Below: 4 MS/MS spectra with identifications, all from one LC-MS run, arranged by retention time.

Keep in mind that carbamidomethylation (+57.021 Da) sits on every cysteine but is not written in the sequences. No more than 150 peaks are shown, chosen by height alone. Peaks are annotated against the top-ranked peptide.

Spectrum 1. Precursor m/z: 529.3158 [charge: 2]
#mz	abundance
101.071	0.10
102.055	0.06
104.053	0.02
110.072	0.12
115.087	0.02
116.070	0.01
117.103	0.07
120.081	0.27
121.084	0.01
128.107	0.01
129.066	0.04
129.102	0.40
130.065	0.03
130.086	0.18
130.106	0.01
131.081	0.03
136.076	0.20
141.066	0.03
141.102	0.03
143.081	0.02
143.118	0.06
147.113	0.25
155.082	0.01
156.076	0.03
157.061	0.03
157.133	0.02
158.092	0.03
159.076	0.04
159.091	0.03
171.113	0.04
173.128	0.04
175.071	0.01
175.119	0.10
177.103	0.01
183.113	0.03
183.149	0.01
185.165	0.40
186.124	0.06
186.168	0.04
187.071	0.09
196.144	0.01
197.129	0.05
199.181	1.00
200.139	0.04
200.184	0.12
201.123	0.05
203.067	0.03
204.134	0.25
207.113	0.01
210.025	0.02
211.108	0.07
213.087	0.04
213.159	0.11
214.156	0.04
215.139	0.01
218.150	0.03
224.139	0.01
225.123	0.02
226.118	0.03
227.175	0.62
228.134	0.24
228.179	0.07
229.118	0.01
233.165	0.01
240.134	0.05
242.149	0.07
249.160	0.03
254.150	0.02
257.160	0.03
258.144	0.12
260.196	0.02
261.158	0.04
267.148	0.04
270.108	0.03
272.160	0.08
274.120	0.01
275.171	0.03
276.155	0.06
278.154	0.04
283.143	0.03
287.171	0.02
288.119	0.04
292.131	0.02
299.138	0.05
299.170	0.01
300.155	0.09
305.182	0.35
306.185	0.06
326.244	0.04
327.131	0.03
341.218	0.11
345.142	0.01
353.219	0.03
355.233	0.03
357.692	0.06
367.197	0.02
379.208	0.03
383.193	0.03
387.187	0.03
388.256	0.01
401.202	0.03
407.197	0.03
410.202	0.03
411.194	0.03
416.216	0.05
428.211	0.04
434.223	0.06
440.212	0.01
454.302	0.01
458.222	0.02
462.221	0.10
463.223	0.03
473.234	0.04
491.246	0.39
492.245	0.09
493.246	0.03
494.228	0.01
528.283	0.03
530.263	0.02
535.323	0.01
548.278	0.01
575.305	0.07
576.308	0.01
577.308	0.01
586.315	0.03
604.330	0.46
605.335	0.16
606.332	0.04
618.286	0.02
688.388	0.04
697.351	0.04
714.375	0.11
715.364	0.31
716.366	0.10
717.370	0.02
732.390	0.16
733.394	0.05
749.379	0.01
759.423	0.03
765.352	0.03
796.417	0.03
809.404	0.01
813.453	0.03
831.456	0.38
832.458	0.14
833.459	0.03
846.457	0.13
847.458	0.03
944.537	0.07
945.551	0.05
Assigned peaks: 101.071 imm(Q), 102.055 imm(E), 129.102 y1-H2O, 130.086 y1-NH3, 130.106 y1-H2O M+1, 131.081 int. TG-CO, 141.066 int. TG-H2O, 143.118 int. LG-CO, 147.113 y1, 159.076 int. TG, 171.113 int. LG, 185.165 int. LV-CO, 186.124 y2-H2O, 186.168 int. LV-CO M+1, 187.071 int. GE, 199.181 a2, 200.139 int. VQ-CO, 200.184 a2 M+1, 204.134 y2, 213.159 int. LV, 214.156 int. QL-CO, 227.175 b2, 228.134 int. VQ, 228.179 b2 M+1, 242.149 int. QL, 270.108 int. GET-H2O, 287.171 y3-H2O, 288.119 int. GET, 299.170 int. QLG, 300.155 int. LGE, 305.182 y3, 306.185 y3 M+1, 326.244 b3, 341.218 int. LVQ, 345.142 int. GETG, 357.692 y7-H2O^2, 401.202 int. LGET, 416.216 y4-H2O, 428.211 int. QLGE, 434.223 y4, 454.302 b4, 473.234 y5-H2O, 491.246 y5, 492.245 y5 M+1, 493.246 y5 M+2, 586.315 y6-H2O, 604.330 y6, 605.335 y6 M+1, 606.332 y6 M+2, 714.375 y7-H2O, 715.364 y7-NH3, 716.366 y7-NH3 M+1, 717.370 y7-NH3 M+2, 732.390 y7, 733.394 y7 M+1, 813.453 y8-H2O, 831.456 y8, 832.458 y8 M+1, 833.459 y8 M+2, 944.537 y9
Best match: ILVQLGETGK, 99%
Modifications: none | Intensity explained: 70% | Organism: Homo sapiens | Observed mass: 1056.617 Da

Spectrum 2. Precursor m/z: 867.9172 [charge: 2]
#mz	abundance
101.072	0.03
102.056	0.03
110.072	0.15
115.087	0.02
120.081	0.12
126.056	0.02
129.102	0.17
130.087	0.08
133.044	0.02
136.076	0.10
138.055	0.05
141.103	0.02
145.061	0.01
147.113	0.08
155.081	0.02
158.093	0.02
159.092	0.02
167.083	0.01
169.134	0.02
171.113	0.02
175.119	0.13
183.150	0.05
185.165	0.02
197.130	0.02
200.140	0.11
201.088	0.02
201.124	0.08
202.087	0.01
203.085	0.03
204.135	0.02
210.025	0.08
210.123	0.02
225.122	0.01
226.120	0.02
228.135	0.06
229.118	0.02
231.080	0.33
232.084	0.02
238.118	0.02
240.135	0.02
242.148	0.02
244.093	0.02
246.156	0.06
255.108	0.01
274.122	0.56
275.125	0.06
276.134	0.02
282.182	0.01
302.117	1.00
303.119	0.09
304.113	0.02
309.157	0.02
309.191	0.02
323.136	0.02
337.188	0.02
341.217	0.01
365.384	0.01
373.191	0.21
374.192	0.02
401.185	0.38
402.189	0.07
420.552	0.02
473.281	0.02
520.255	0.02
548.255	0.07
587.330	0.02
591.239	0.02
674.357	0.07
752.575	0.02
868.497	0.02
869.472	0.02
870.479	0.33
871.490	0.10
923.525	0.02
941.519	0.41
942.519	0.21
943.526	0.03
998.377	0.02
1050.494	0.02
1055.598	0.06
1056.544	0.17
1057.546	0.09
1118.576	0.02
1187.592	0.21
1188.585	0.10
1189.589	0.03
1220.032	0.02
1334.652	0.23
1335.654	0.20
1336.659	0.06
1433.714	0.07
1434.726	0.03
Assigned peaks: 120.081 imm(F), 145.061 int. SG, 158.093 y1-NH3, 169.134 int. PV-CO, 171.113 int. AV, 175.119 y1, 197.130 int. PV, 203.085 a2, 228.135 int. GAV, 231.080 b2, 232.084 b2 M+1, 246.156 y2, 274.122 a3, 275.125 a3 M+1, 302.117 b3, 303.119 b3 M+1, 373.191 a4, 374.192 a4 M+1, 401.185 b4, 402.189 b4 M+1, 473.281 y5, 520.255 a5, 548.255 b5, 587.330 y7, 674.357 y8, 870.479 y10, 871.490 y10 M+1, 941.519 y11, 942.519 y11 M+1, 943.526 y11 M+2, 1056.544 y12, 1057.546 y12 M+1, 1187.592 y13, 1188.585 y13 M+1, 1189.589 y13 M+2, 1334.652 y14, 1335.654 y14 M+1, 1336.659 y14 M+2, 1433.714 y15, 1434.726 y15 M+1
Best match: (ac)-MGAVFMDAPVSGGVGAAR, 99%
Modifications: acetylation on the N-terminus | Intensity explained: 77% | Organism: Homo sapiens | Observed mass: 1733.820 Da

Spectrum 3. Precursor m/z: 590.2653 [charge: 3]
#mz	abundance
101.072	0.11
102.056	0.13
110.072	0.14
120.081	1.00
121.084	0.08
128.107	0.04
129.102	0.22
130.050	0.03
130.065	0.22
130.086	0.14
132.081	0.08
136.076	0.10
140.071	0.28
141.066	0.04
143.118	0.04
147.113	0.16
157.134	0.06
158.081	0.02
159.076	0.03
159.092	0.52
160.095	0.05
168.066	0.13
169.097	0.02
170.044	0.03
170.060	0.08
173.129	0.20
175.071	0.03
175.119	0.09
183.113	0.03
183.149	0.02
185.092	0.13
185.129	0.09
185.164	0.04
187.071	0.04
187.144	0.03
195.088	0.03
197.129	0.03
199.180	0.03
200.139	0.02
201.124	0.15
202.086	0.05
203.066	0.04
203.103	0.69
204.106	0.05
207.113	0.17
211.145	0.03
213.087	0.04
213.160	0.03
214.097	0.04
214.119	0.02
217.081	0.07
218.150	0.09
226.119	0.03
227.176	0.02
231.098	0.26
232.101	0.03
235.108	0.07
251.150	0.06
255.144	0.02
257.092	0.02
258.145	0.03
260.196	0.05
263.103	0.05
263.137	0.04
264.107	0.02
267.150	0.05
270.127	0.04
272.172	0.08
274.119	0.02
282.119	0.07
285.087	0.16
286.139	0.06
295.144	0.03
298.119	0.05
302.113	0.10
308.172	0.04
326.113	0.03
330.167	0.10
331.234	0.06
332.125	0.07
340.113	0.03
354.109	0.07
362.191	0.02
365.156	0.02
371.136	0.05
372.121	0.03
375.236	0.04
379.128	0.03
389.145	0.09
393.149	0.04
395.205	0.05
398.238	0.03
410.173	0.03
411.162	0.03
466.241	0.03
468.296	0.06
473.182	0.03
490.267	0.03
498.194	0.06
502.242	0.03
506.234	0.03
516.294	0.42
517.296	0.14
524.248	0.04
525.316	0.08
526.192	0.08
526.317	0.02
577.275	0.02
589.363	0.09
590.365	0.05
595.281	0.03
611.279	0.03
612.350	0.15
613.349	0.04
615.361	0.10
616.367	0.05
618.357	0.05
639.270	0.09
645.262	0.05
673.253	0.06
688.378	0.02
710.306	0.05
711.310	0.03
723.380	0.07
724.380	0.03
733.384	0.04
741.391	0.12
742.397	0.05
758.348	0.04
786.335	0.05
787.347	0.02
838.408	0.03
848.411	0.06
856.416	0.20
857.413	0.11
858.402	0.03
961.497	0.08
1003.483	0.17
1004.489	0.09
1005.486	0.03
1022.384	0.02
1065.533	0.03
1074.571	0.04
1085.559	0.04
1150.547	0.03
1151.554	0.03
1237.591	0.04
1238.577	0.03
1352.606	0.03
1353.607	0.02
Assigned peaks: 102.056 imm(E), 110.072 imm(H), 120.081 imm(F), 121.084 imm(F) M+1, 129.102 y1-H2O, 130.086 y1-NH3, 147.113 y1, 157.134 int. LA-CO, 159.092 imm(W), 160.095 imm(W) M+1, 175.071 int. DS-CO, 185.129 int. LA, 195.088 int. GH, 200.139 y2-H2O, 201.124 y2-NH3, 203.066 int. DS, 203.103 a2, 204.106 a2 M+1, 207.113 int. SF-CO, 213.087 b2-H2O, 217.081 int. ES, 218.150 y2, 231.098 b2, 232.101 b2 M+1, 235.108 int. SF, 251.150 int. HL, 263.103 int. FD, 264.107 int. SGH-H2O, 267.150 int. FF-CO, 274.119 int. WD-CO, 282.119 int. SGH, 295.144 int. FF, 302.113 int. WD, 308.172 int. GHL, 331.234 y3, 362.191 y7-H2O^2, 371.136 int. WDS-H2O, 389.145 int. WDS, 395.205 int. SGHL, 410.173 int. FFD, 411.162 int. ESGH, 468.296 y4, 502.242 y9^2, 525.316 y5, 526.317 y5 M+1, 612.350 y6, 613.349 y6 M+1, 723.380 y7-H2O, 724.380 y7-H2O M+1, 741.391 y7, 742.397 y7 M+1, 838.408 y8-H2O, 856.416 y8, 857.413 y8 M+1, 1003.483 y9, 1004.489 y9 M+1, 1005.486 y9 M+2, 1150.547 y10, 1151.554 y10 M+1, 1237.591 y11, 1352.606 y12, 1353.607 y12 M+1
Best match: TEWDSFFDESGHLAK, 99%
Modifications: none | Intensity explained: 55% | Organism: Homo sapiens | Observed mass: 1767.774 Da

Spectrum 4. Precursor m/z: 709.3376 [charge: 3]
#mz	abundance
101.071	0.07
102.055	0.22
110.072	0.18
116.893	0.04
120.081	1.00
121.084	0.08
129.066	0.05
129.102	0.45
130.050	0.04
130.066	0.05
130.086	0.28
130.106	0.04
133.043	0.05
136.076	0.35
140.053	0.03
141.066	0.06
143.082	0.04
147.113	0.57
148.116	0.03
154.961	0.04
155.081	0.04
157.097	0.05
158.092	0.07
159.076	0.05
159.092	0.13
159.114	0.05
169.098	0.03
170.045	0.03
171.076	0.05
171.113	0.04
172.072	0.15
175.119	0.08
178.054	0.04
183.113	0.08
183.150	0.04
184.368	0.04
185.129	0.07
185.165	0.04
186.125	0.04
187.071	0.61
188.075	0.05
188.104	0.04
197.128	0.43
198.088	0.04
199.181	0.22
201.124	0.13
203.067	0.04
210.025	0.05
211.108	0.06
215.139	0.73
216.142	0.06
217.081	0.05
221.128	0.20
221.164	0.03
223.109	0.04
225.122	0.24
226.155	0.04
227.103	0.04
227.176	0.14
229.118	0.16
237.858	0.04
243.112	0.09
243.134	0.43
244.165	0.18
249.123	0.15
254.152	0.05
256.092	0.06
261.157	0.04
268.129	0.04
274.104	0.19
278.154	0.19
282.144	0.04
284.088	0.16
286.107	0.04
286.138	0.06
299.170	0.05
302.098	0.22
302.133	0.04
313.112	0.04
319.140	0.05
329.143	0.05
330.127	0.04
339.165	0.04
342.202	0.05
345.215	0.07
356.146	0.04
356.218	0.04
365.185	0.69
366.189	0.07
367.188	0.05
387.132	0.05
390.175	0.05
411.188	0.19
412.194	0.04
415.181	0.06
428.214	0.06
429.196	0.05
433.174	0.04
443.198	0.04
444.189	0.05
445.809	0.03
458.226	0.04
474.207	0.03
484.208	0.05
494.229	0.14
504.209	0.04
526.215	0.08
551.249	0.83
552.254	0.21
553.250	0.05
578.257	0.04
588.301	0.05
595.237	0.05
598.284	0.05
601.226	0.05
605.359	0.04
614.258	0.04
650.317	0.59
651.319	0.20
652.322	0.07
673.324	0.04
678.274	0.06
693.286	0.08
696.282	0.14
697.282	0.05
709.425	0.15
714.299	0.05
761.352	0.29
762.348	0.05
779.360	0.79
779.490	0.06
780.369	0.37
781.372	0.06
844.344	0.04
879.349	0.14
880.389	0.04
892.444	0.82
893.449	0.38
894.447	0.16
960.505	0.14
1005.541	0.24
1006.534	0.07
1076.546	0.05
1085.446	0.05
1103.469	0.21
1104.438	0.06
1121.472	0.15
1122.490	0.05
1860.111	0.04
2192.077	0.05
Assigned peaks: 102.055 a1, 120.081 imm(F), 121.084 imm(F) M+1, 129.102 y1-H2O, 130.086 y1-NH3, 147.113 y1, 148.116 y1 M+1, 157.097 int. VG, 159.076 int. GE-CO, 171.113 int. LG, 172.072 int. GN, 185.129 int. AL, 187.071 int. GE, 188.075 int. GE M+1, 199.181 int. LI-CO, 201.124 int. EV-CO, 203.067 int. DS, 211.108 int. EV-H2O, 215.139 a2, 216.142 a2 M+1, 217.081 int. ES, 221.128 int. TF-CO, 225.122 b2-H2O, 227.176 int. LI, 229.118 int. EV, 243.134 b2, 249.123 int. TF, 256.092 int. GES-H2O, 268.129 int. EVG-H2O, 274.104 int. GES, 278.154 y2, 282.144 b3-H2O, 284.088 int. GED-H2O, 286.138 int. EVG, 299.170 int. NAL, 302.098 int. GED, 319.140 int. FGN, 342.202 int. IEV, 356.218 int. LIE, 365.185 y3, 366.189 y3 M+1, 390.175 int. FGNA, 411.188 b4-H2O, 412.194 b4-H2O M+1, 415.181 int. LGED, 429.196 b4, 494.229 y4, 526.215 b5-H2O, 551.249 y5, 552.254 y5 M+1, 650.317 y6, 651.319 y6 M+1, 652.322 y6 M+2, 714.299 b7-H2O, 761.352 y7-H2O, 779.360 y7, 780.369 y7 M+1, 781.372 y7 M+2, 892.444 y8, 893.449 y8 M+1, 894.447 y8 M+2, 1103.469 b11-H2O, 1104.438 b11-NH3, 1121.472 b11
Best match: ELGEDSTFGNALIEVGESMK, 99%
Modifications: none | Intensity explained: 71% | Organism: Homo sapiens | Observed mass: 2124.991 Da

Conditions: The sample analysed here came from Homo sapiens. Enzyme used for proteolysis: trypsin. Ions fragmented via HCD.